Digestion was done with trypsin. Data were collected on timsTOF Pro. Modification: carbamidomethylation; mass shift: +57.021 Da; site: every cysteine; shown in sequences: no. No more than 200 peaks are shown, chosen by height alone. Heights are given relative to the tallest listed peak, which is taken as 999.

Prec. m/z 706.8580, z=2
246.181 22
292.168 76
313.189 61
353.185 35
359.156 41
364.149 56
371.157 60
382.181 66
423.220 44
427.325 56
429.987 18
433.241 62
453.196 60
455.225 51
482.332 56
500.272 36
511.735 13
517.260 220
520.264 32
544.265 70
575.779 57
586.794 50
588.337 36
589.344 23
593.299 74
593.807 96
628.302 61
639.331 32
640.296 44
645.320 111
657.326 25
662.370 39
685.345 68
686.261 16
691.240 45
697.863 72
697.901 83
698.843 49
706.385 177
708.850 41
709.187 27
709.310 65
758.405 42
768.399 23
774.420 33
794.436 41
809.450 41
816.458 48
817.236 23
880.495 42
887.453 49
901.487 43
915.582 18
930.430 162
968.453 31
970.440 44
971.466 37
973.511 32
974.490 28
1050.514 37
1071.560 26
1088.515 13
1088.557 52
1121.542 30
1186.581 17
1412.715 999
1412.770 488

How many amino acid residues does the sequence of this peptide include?
Number of residues: 12.

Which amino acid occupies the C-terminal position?
Lysine [K].

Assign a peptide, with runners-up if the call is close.
KYAYEIQPDGTK
Conf.: 99%
Next best: nothing close

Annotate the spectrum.
1412.72 → precursor
517.26 → y(5)
645.32 → y(6)
292.17 → b(2)
697.86 → precursor-H2O^2
628.30 → y(6)-NH3
887.45 → y(8)
758.41 → y(7)
1050.51 → y(9)
1121.54 → y(10)
768.40 → b(6)

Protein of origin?
Replicative DNA helicase (CCNA_01737, A0A0H3C7A8), residues 248 to 259.